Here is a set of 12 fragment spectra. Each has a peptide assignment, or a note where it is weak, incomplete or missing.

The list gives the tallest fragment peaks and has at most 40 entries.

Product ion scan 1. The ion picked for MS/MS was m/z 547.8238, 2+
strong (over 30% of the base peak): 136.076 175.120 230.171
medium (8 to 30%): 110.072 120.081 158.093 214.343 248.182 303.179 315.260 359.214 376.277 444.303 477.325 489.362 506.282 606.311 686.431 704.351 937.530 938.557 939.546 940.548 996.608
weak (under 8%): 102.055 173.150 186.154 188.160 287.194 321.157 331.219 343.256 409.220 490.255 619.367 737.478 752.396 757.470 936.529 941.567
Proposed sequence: (+229.16)-LTIEAYR
ID confidence: medium
Lower-ranked matches: none close
Peak labels: 230.171 cleaved tag, 136.076 immonium Y, 175.120 y1, 686.431 b4, 158.093 y1-NH3, 444.303 b2, 315.260 a1, 343.256 b1, 409.220 y3, 752.396 y6, 757.470 b5, 102.055 immonium E, 321.157 y2-NH3

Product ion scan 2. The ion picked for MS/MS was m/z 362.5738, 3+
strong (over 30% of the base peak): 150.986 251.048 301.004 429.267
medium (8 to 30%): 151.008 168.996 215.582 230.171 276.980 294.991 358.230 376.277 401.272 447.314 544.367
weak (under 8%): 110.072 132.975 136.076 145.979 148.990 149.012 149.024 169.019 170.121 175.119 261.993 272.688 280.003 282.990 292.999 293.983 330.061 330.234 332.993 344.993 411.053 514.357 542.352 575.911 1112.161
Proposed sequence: (+229.16)-GAAIPAK(+229.16)
ID confidence: medium
Lower-ranked matches: none close
Peak labels: 429.267 b3, 358.230 b2, 447.314 y2, 230.171 cleaved tag, 376.277 y1, 544.367 y3, 401.272 a3, 330.234 a2, 514.357 a4, 272.688 y3++, 542.352 b4

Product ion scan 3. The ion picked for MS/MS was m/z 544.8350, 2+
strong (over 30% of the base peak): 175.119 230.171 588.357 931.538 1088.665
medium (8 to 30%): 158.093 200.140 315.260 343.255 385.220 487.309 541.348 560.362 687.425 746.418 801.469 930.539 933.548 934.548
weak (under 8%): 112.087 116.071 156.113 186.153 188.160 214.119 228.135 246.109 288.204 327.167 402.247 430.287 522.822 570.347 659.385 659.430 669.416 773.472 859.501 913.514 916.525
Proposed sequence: (+229.16)-ISGTVNIR
ID confidence: fairly high
Lower-ranked matches: none close
Theoretical neutral mass: 1087.6552 Da | Protein's organism: Homo sapiens
Peak labels: 1088.665 p, 230.171 cleaved tag, 175.119 y1, 588.357 b4, 746.418 y7, 801.469 b6, 687.425 b5, 315.260 a1, 343.255 b1, 158.093 y1-NH3, 200.140 internal NI-CO, 487.309 b3, 385.220 y3-NH3, 560.362 a4, 570.347 b4-H2O, 430.287 b2, 228.135 internal NI, 288.204 y2, 112.087 immonium R-NH3, 659.430 a5, 659.385 y6, 773.472 a6, 246.109 internal SGT, 214.119 internal VN, 402.247 y3, 669.416 b5-H2O

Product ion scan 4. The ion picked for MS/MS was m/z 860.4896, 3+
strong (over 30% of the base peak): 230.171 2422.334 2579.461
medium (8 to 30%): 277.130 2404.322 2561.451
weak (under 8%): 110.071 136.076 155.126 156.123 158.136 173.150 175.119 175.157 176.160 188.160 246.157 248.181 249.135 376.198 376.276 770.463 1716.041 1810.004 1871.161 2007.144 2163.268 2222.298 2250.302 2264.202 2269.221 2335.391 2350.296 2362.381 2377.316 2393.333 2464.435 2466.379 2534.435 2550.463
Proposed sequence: not identified

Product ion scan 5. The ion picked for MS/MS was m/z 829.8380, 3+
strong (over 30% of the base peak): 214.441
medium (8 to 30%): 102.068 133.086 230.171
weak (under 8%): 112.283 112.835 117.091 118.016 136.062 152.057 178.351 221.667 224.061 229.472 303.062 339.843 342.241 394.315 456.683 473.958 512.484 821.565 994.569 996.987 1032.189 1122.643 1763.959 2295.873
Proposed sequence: none found

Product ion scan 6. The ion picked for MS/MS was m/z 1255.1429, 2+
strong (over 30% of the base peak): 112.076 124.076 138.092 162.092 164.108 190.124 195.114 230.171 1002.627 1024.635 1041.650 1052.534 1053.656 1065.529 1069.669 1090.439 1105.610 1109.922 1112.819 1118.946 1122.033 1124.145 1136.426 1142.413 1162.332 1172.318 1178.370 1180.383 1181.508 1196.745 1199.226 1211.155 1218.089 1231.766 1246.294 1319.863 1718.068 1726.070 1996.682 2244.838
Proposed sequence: not identified

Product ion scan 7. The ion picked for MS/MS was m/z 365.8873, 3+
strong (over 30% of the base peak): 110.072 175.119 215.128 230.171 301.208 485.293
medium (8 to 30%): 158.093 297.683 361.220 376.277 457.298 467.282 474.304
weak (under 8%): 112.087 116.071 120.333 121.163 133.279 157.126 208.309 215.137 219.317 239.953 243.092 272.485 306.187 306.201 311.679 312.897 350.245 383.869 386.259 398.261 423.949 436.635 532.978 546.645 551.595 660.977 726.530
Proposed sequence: (+229.16)-APSHLSVR
ID confidence: fairly high
Lower-ranked matches: none close
Theoretical neutral mass: 1094.6399 Da | Protein's organism: Homo sapiens
Peak labels: 110.072 immonium H, 175.119 y1, 485.293 b3, 301.208 b1, 230.171 cleaved tag, 474.304 y4, 361.220 y3, 457.298 a3, 158.093 y1-NH3, 467.282 b3-H2O, 311.679 b4++, 398.261 b2, 306.187 y5++, 112.087 immonium R-NH3

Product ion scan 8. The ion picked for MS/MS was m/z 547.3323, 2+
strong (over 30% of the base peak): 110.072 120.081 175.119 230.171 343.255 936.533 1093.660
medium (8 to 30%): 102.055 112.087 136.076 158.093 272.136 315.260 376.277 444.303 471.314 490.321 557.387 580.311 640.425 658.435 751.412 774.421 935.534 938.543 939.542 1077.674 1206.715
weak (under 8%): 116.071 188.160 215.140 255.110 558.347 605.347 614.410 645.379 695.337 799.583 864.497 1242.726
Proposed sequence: (+229.16)-LTLTFNR
ID confidence: medium
Lower-ranked matches: none close
Peak labels: 230.171 cleaved tag, 1093.660 p, 120.081 immonium F, 175.119 y1, 343.255 b1, 658.435 b4, 444.303 b2, 315.260 a1, 557.387 b3, 751.412 y6, 272.136 y2-NH3, 158.093 y1-NH3, 640.425 b4-H2O, 112.087 immonium R-NH3

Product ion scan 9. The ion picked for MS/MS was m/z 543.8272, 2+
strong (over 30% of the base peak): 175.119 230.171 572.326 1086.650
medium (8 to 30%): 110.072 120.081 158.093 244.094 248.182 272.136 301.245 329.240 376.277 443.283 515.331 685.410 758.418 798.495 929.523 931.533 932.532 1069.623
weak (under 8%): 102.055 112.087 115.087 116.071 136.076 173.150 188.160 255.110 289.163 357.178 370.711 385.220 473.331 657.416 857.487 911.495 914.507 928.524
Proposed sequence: (+229.16)-VNEILNR
ID confidence: fairly high
Lower-ranked matches: none close
Theoretical neutral mass: 1085.6396 Da | Protein's organism: Homo sapiens
Peak labels: 1086.650 p, 230.171 cleaved tag, 572.326 b3, 175.119 y1, 685.410 b4, 272.136 y2-NH3, 515.331 y4, 301.245 a1, 443.283 b2, 758.418 y6, 329.240 b1, 798.495 b5, 158.093 y1-NH3, 357.178 internal NEI, 112.087 immonium R-NH3, 657.416 a4, 370.711 y6-H2O++, 102.055 immonium E, 385.220 y3-NH3, 289.163 y2

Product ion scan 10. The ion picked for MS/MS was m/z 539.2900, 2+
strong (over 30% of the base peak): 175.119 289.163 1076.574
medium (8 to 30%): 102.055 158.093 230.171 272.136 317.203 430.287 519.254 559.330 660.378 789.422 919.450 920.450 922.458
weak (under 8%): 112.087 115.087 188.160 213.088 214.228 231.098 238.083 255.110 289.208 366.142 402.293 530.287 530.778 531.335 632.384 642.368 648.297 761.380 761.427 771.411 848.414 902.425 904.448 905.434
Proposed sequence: (+229.16)-SLETENR
ID confidence: fairly high
Lower-ranked matches: none close
Theoretical neutral mass: 1076.5665 Da | Protein's organism: Homo sapiens
Peak labels: 289.163 y2, 175.119 y1, 559.330 b3, 230.171 cleaved tag, 272.136 y2-NH3, 660.378 b4, 789.422 b5, 317.203 b1, 519.254 y4, 430.287 b2, 102.055 immonium E, 158.093 y1-NH3, 112.087 immonium R-NH3, 530.778 p-NH3++, 761.427 a5, 642.368 b4-H2O, 531.335 a3, 289.208 a1, 402.293 a2, 648.297 y5, 761.380 y6, 530.287 p-H2O++, 213.088 internal ET-H2O, 632.384 a4, 231.098 internal ET, 771.411 b5-H2O

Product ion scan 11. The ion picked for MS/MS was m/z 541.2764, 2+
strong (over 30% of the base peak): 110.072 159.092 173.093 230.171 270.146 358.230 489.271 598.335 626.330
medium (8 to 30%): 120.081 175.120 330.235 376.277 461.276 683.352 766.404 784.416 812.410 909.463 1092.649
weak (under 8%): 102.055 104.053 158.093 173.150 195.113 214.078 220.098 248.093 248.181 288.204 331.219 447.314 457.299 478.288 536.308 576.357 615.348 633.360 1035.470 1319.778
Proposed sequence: unidentified

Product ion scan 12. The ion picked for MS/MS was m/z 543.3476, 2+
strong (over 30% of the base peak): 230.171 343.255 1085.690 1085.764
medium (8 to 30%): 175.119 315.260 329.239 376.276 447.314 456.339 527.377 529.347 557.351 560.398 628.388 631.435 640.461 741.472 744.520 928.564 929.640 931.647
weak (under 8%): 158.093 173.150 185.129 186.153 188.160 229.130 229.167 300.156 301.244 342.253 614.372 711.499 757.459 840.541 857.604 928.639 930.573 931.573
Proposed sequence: (+229.16)-VLDALVAR
ID confidence: fairly high
Lower-ranked matches: none close
Theoretical neutral mass: 1084.6807 Da | Protein's organism: Homo sapiens
Peak labels: 230.171 cleaved tag, 1085.690 p, 175.119 y1, 628.388 b4, 529.347 y5, 557.351 b3, 741.472 b5, 329.239 b1, 301.244 a1, 158.093 y1-NH3, 229.130 y2-NH3, 757.459 y7, 840.541 b6

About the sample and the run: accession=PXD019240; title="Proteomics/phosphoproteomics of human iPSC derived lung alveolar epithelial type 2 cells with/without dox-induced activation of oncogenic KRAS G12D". The sample derives from Homo sapiens. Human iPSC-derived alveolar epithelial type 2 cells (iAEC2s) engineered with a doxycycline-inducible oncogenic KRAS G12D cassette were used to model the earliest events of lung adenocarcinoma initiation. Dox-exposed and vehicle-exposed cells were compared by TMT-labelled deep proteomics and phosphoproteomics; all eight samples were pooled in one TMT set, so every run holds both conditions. The digestion used trypsin. The experiment used Q Exactive HF-X as its mass spectrometer. Note that fragments of known charge are reported as if singly charged.